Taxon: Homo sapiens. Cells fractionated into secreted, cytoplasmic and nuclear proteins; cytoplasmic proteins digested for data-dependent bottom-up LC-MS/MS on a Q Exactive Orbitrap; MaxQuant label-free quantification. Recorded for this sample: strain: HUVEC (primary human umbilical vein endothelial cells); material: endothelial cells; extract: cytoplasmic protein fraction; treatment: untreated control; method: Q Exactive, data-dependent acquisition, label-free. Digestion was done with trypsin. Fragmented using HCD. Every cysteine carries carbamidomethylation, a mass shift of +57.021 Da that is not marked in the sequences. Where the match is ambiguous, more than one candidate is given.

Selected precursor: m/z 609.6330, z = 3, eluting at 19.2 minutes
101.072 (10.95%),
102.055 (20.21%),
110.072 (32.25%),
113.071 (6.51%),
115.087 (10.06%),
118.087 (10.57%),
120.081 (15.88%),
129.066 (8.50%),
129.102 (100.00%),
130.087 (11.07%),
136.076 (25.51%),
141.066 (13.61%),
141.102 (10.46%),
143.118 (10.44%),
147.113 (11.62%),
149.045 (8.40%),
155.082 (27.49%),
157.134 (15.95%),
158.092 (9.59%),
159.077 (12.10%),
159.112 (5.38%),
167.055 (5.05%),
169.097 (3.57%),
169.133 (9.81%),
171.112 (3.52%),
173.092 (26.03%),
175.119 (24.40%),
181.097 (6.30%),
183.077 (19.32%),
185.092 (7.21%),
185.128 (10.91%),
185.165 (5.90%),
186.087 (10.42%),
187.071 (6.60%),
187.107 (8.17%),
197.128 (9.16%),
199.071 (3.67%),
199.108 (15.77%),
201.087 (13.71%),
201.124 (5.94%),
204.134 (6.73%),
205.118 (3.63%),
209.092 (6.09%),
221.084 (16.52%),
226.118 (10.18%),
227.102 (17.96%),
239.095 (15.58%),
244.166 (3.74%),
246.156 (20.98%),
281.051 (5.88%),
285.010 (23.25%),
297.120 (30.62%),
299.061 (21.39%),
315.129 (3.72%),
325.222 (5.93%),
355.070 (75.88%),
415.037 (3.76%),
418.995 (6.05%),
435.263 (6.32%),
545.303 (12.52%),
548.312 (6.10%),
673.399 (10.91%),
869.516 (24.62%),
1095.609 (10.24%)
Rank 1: EANAN(+0.98)GSSPEPVKAVEAR
Chance of being right: 0.90
Calculated mass: 1825.8806 Da
Precursor error: -1.9 ppm
Backbone bonds with an ion: 8 of 17
Protein: MAP7 domain-containing protein 1 (MAP7D1, Q3KQU3)
Location: 735-752
Neutral mass: 1825.877 Da
Ion assignments: [(175.119, "y1 +R"), (246.156, "y2 +A"), (545.303, "y5 +AVE"), (673.399, "y6 +K"), (869.516, "y8 +PV"), (435.263, "y8^2"), (1095.609, "y10 +PE"), (548.312, "y10^2"), (201.087, "b2 +EA"), (315.129, "b3 +N"), (158.092, "y1-NH3"), (183.077, "b2-H2O"), (297.120, "b3-H2O"), (102.055, "a1"), (173.092, "a2"), (325.222, "internal-PVK")]